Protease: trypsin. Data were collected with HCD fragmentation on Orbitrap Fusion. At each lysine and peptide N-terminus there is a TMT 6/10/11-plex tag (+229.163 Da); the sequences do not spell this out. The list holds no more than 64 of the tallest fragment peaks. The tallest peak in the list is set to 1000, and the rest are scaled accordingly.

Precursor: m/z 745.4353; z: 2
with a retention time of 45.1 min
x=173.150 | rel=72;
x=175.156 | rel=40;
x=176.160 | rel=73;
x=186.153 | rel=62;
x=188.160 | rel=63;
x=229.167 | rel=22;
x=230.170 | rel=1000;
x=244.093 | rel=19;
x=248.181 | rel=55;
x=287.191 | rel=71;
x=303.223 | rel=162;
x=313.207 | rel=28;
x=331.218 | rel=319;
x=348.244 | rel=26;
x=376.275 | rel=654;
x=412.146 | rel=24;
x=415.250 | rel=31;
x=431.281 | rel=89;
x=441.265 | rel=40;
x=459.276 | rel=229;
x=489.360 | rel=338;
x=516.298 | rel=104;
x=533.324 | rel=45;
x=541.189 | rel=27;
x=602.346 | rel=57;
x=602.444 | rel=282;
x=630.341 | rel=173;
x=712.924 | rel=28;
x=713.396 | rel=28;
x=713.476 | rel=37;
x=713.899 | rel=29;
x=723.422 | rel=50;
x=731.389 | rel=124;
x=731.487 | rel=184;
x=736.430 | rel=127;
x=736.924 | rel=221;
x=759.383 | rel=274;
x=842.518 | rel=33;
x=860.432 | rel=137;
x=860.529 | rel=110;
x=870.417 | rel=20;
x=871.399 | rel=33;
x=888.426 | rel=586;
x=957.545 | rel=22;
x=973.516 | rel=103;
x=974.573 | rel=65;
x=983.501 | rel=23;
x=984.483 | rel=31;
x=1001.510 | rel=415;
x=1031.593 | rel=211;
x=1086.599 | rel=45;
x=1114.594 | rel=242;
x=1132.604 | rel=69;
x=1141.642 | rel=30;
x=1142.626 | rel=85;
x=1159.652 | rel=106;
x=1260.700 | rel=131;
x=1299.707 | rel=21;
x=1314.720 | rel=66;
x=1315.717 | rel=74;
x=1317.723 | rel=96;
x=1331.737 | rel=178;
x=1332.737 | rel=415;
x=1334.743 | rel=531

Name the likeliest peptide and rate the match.
  TQGNEELLK, 0.99

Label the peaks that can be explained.
tag ion = 230.170 | int(NE) = 244.093 | a1 = 303.223 | b1 = 331.218 | y1 = 376.275 | a2 = 431.281 | b2-H2O = 441.265 | b2 = 459.276 | y2 = 489.360 | b3 = 516.298 | a4 = 602.346 | y3 = 602.444 | b4 = 630.341 | y4-H2O = 713.476 | a5 = 731.389 | y4 = 731.487 | p-H2O 2+ = 736.430 | p-NH3 2+ = 736.924 | b5 = 759.383 | y5-H2O = 842.518 | a6 = 860.432 | y5 = 860.529 | b6-H2O = 870.417 | b6-NH3 = 871.399 | b6 = 888.426 | y6-NH3 = 957.545 | a7 = 973.516 | y6 = 974.573 | b7-H2O = 983.501 | b7-NH3 = 984.483 | b7 = 1001.510 | y7 = 1031.593 | a8 = 1086.599 | b8 = 1114.594 | y8-H2O = 1141.642 | y8-NH3 = 1142.626 | y8 = 1159.652

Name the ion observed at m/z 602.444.
That's y3 at m/z 602.444, in other words the last 3 residues (LLK), charge 1+.

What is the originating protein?
Protein gone early (goe, Q9XZ14), residues 541 to 549.

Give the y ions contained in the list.
y1, y2, y3, y4, y5, y6, y7 and y8.